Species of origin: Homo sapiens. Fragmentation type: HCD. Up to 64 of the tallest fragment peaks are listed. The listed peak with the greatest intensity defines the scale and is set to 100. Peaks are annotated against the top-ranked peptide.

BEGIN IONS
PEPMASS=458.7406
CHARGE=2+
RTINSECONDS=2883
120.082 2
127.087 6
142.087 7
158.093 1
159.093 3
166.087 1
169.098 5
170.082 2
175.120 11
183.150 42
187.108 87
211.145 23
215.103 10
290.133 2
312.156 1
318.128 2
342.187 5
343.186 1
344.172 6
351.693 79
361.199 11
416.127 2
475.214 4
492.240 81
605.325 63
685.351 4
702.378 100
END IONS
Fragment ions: 175.120 (y1) | 361.199 (y2) | 492.240 (y3) | 605.325 (y4) | 702.378 (y5) | 351.693 (y5++) | 215.103 (b2) | 312.156 (b3) | 158.093 (y1-NH3) | 343.186 (y2-H2O) | 344.172 (y2-NH3) | 475.214 (y3-NH3) | 685.351 (y5-NH3) | 187.108 (a2) | 183.150 (internal PL-CO) | 211.145 (internal PL) | 290.133 (internal MW-CO) | 318.128 (internal MW) | 342.187 (internal PLM) | 159.093 (W immonium)
Interpretation: DVPLMWR (near certain, 99%)
PTMs: none | Chemical formula: C42H65N11O10S | Calculated mass: 915.4637 Da | Precursor error: +3.3 ppm | Share of listed intensity explained: 96% | Source protein: Bifunctional 3'-phosphoadenosine 5'-phosphosulfate synthase 1 (PAPSS1, O43252) | Taxon: Homo sapiens | Precursor neutral mass: 915.467 Da